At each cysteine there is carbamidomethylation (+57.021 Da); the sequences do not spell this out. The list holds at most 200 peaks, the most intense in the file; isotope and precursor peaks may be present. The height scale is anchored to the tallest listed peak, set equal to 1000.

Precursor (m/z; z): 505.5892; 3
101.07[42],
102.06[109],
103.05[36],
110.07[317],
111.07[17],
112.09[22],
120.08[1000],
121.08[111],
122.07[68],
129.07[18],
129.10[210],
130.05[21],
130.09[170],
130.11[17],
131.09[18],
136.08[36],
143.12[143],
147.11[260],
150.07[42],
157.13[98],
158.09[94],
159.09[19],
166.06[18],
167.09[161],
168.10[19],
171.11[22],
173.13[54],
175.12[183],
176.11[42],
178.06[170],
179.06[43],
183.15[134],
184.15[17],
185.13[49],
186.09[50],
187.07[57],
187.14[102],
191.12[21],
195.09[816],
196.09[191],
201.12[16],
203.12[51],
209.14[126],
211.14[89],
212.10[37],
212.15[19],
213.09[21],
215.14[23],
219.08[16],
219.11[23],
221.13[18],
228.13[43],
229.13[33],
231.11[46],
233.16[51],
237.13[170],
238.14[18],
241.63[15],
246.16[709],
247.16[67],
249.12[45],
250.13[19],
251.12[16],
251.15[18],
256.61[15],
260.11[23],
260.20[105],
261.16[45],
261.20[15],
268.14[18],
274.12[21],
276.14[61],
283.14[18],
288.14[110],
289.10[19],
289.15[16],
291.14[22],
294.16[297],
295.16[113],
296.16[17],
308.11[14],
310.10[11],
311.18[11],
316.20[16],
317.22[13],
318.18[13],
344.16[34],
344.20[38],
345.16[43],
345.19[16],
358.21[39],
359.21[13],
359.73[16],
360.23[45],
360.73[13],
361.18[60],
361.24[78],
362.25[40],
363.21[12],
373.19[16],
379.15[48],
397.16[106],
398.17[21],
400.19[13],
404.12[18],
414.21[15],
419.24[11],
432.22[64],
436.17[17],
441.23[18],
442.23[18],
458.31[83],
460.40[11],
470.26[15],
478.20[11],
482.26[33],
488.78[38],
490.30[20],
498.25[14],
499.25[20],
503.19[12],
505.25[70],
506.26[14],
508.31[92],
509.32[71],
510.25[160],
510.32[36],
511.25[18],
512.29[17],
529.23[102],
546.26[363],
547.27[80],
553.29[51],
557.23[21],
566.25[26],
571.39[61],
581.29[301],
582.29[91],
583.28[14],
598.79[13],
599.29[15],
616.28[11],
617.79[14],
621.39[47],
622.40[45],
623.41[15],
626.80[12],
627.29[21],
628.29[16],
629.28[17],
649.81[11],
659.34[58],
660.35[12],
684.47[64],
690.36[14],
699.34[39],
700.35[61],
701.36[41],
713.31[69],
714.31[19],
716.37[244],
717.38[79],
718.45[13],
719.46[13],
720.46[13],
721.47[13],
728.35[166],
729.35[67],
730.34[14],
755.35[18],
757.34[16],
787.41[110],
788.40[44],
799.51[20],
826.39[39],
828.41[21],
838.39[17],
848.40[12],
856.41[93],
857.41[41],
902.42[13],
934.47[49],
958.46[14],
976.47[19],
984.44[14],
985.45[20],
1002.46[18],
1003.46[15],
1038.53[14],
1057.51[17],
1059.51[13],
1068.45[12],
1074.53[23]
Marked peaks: 175.12: y1; 246.16: y2; 361.18: y3; 432.22: y4; 546.26: y5; 659.34: y6; 716.37: y7; 787.41: y8; 934.47: y9; 237.13: b2; 397.16: b3; 510.25: b4; 581.29: b5; 291.14: b5(2+); 728.35: b6; 856.41: b8; 158.09: y1-17; 229.13: y2-17; 344.16: y3-17; 414.21: y4-18; 529.23: y5-17; 699.34: y7-17; 379.15: b3-18; 838.39: b8-18; 626.80: b12-17(2+); 209.14: a2; 553.29: a5; 101.07: internal AG-28; 129.07: internal AG; 143.12: internal GL-28; 157.13: internal LA-28; 171.11: internal GL; 185.13: internal LA; 186.09: internal NA; 187.07: internal AD; 191.12: internal AF-28; 219.11: internal AF; 228.13: internal LN; 260.11: internal VC; 274.12: internal CL; 345.16: internal CLA; 373.19: internal VCL; 110.07: Imm-H; 112.09: Imm-R-17; 120.08: Imm-F; 111.07: Imm-H M+1; 121.08: Imm-F M+1; 238.14: b2 M+1; 247.16: y2 M+1; 398.17: b3 M+1; 511.25: b4 M+1; 547.27: y5 M+1; 582.29: b5 M+1; 717.38: y7 M+1; 729.35: b6 M+1; 857.41: b8 M+1
Best candidate: HVCLAFAGLNADAR, confident
Chemical formula: C65H103N21O19S | Mass error: -0.1 ppm | From protein: Proteasome subunit alpha type (pca-4, U9W2Y4) | Position in protein: 71-84 | Protein's organism: Neurospora crassa | Precursor neutral mass: 1513.746 Da | Order taken from the database: H1-V2

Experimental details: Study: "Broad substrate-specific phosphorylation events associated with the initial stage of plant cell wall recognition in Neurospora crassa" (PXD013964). Origin (species): Neurospora crassa. Sample details: strain: FGSC 2489; genotype: wild type; medium: Vogel's salts, pre-grown on 2% sucrose; treatment: glucomannodextrins; dose: 2 mM; time: 2 minute. Digest: trypsin. The spectra were recorded on Q Exactive.